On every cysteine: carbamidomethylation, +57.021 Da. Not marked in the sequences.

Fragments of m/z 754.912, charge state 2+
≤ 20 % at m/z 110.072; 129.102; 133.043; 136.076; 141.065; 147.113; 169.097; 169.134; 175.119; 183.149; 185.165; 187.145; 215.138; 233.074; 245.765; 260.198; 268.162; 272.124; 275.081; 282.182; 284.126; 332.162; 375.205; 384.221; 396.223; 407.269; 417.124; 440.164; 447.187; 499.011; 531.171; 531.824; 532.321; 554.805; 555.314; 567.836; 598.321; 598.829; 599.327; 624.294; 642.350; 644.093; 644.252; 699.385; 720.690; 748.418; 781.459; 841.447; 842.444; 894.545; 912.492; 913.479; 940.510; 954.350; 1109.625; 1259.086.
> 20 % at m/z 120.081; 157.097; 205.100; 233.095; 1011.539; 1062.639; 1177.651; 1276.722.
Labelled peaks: y1 at 147.11 | y2 at 260.20 | y3 at 407.27 | y6 at 781.46 | y7 at 894.55 | y9 at 1062.64 | y9++ at 531.82 | y10 at 1177.65 | y11 at 1276.72 | b2 at 233.10 | b3 at 332.16 | b4 at 447.19 | y1-H2O at 129.10 | a2 at 205.10 | int PA at 169.10 | int PAI at 282.18 | int DPA at 284.13 | int NLF at 375.21 | int PAIN at 396.22 | Imm-F at 120.08
Suggested sequence: TMVDPAINLFFLK
Confidence in the match: confident
Runners-up: none
Modified residues: none | Calculated monoisotopic mass: 1507.8109 Da | Cleavages seen: 8 of 12 | Protein match: Pre-mRNA-splicing regulator WTAP (WTAP, Q15007) | Position in protein: 111-123 | Protein's organism: Homo sapiens | Observed mass: 1507.809 Da

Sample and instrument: The biological material was derived from Homo sapiens. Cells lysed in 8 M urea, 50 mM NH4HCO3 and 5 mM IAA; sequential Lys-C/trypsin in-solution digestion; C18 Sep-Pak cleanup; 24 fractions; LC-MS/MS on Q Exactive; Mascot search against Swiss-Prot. Sample details: run type: fraction series; strain: Hep3B; material: cells; health: hepatocellular carcinoma; method: Q Exactive, data-dependent LC-MS/MS; fraction: fraction 18. The data were collected using HCD fragmentation.